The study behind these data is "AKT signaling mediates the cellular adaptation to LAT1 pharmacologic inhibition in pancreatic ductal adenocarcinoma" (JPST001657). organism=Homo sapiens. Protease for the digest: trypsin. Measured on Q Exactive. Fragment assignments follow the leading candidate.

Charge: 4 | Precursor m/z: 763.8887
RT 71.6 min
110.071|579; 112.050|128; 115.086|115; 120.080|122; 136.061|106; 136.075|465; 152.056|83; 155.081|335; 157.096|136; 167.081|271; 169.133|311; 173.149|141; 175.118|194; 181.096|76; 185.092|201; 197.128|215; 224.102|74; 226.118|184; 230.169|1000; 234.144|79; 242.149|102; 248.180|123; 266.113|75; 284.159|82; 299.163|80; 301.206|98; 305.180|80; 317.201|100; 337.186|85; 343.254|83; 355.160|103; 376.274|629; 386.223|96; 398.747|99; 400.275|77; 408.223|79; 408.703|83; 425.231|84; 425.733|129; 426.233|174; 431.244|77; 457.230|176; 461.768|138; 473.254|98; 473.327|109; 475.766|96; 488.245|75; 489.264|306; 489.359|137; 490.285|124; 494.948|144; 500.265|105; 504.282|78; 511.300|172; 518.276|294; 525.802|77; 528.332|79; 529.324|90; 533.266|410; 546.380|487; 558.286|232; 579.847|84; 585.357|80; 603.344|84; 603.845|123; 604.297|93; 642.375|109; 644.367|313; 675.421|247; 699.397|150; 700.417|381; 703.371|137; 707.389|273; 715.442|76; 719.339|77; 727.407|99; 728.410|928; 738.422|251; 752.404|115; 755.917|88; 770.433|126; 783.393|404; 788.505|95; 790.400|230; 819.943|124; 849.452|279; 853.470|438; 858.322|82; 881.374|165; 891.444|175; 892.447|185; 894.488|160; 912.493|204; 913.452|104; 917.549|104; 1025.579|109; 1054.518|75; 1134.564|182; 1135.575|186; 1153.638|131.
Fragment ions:
* 175.118 = y1+
* 408.703 = y7++
* 913.452 = y8+
* 457.230 = y8++
* 301.206 = b1+
* 400.275 = b2+
* 528.332 = b3+
* 585.357 = b4+
* 642.375 = b5+
* 699.397 = b6+
* 770.433 = b7+
* 752.404 = y7-CH4SO+
* 849.452 = y8-CH4SO+
* 425.231 = y8-CH4SO++
* 1134.564 = y11-CH4SO+
* 511.300 = b3-NH3+
* 853.470 = b8-H3PO4+
* 230.169 = tag ion
* 1135.575 = y11-CH4SO+ iso1
Best candidate: [TMT6plex]-AVQGGGAT[Phospho]PVVGAVQGPVPGMPPM[Oxidation]TQAPR, 0.90
Theoretical neutral mass: 3051.5238 Da
Precursor mass error: +0.6 ppm
Explained intensity: 21%
Cleavages seen: 10 of 28
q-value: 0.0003
Source protein: U1 small nuclear ribonucleoprotein A (SNRPA, P09012)
Taxon: Homo sapiens
Measured neutral mass: 3051.526 Da